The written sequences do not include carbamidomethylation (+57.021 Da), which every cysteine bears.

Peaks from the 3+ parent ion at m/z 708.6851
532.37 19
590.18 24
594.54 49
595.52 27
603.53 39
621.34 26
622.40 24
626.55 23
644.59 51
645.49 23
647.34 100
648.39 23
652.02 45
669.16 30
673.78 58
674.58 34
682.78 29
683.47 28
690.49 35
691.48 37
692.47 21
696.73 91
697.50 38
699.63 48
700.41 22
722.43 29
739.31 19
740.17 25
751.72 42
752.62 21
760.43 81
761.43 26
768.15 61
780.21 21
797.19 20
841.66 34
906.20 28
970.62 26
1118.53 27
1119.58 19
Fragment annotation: y4 at 532.37; y5 +D at 647.34; y6 +I at 760.43; y13++ at 768.15; y14++ +F at 841.66; y15++ +E at 906.20; y16++ +E at 970.62; b5 at 590.18; b11++ at 626.55; b12++ +L at 682.78; b13++ +I at 739.31; b14++ +D at 797.19; y5 13C at 648.39; y6 13C at 761.43
Peptide call: LAEEFPDKFSSLIDDIER
Probability: 0.90
Not ruled out: none in contention
PTMs: none | Elemental formula: C95H146N22O33 | Share of listed intensity explained: 36% | Cleavages seen: 8 of 17 | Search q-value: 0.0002 | Order not fixed by the main ion series: L1-A2, P6-S11, D15-R18

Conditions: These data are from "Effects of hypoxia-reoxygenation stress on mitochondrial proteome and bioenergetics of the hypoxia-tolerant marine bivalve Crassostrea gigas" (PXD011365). Material from Magallana gigas was analysed. Experimental condition: material: gill mitochondria; extract: phosphoprotein-enriched mitochondrial proteins. Proteins were proteolysed with trypsin. Fragment m/z values are accurate only to about 0.5.